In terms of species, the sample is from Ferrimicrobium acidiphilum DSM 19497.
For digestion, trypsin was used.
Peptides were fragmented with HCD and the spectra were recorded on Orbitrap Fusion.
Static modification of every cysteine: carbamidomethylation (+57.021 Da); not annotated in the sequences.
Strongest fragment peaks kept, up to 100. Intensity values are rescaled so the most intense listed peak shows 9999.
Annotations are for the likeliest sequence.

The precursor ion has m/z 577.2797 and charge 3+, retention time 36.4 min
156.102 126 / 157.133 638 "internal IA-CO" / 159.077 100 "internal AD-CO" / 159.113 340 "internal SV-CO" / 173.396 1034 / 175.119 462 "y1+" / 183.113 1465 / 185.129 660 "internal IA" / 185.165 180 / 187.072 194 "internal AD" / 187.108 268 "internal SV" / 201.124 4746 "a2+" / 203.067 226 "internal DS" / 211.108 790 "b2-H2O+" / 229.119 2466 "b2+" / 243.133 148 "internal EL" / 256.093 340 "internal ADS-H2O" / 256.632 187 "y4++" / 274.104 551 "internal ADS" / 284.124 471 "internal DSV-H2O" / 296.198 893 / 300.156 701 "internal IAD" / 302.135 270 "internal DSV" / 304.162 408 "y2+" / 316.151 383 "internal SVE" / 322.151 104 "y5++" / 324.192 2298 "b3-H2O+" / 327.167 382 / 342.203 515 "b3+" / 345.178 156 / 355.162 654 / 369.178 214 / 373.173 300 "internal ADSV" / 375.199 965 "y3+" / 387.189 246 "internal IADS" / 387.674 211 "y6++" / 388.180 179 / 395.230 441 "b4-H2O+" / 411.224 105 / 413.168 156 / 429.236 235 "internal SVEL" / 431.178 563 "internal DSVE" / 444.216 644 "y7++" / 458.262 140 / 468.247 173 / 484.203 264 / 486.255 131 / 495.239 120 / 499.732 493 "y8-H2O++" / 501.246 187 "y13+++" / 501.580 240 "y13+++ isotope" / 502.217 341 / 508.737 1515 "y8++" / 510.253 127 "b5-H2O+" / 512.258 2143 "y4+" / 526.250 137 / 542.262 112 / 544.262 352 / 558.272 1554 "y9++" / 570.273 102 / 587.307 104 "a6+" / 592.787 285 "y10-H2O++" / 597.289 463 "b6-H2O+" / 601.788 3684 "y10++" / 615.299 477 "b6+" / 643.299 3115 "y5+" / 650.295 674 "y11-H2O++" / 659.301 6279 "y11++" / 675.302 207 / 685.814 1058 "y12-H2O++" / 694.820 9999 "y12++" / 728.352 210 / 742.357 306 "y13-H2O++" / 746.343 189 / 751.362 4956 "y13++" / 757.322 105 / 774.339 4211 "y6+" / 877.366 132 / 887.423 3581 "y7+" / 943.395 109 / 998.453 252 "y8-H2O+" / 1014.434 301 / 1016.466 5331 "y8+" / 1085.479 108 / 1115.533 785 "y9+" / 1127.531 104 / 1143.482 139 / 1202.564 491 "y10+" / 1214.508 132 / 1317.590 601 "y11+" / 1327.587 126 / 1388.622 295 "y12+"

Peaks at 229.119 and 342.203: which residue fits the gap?
A residue mass of 113.084, that of leucine or isoleucine (L/I), matches the observed gap of 113.084.

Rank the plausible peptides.
EVIADSVELMMHAER
Probability correct: 99%
Could also be: none in contention